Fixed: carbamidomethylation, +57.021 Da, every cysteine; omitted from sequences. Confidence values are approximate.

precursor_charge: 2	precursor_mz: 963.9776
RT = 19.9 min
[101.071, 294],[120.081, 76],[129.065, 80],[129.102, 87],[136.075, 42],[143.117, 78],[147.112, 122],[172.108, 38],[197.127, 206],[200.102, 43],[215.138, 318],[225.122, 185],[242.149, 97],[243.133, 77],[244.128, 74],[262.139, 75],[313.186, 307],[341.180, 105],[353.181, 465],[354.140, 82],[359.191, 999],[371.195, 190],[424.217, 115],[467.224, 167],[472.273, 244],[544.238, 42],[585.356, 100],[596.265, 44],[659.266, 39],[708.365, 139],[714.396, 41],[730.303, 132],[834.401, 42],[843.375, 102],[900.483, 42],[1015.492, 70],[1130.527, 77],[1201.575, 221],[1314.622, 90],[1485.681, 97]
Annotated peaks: y1 +K 147.112 | y2 +S[Formyl] 262.139 | y3 +P 359.191 | y4 +L 472.273 | y5 +L 585.356 | y6 +E 714.396 | y7 +W 900.483 | y8 +D 1015.492 | y9 +D 1130.527 | y10 +A 1201.575 | b2 +EI 243.133 | b3 +Q 371.195 | y1-H2O 129.102 | y2-H2O 244.128 | y3-H2O 341.180 | y15-NH3++ 834.401 | b2-H2O 225.122 | b3-H2O 353.181 | b4-H2O 424.217 | b6-NH3 596.265 | b7-H2O 708.365 | a2 215.138 | int AG 129.065 | int QA-CO 172.108 | int QA 200.102 | int IQ 242.149 | int IQA 313.186 | int DWEL 544.238 | immonium Q 101.071
Matches:
1. EIQAGNLADDWELLPS[Formyl]K: 0.90
Molecular formula: C85H131N21O30
Calculated monoisotopic mass: 1925.9371 Da
Error: +1.9 ppm
Cleavages seen: 12 of 16
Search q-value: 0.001
Source protein: Calreticulin (crtA, Q23858)
Protein positions: 190-206
Taxon: Dictyostelium discoideum
Neutral mass: 1925.941 Da

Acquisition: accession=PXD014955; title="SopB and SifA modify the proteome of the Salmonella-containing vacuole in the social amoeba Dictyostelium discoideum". Species in the dataset: Dictyostelium discoideum and Salmonella enterica subsp. enterica serovar Typhimurium str. 14028S. The sample: fraction: gel slice 5. The protease used was trypsin. The fragmentation method was HCD, and the measurements were made on Q Exactive.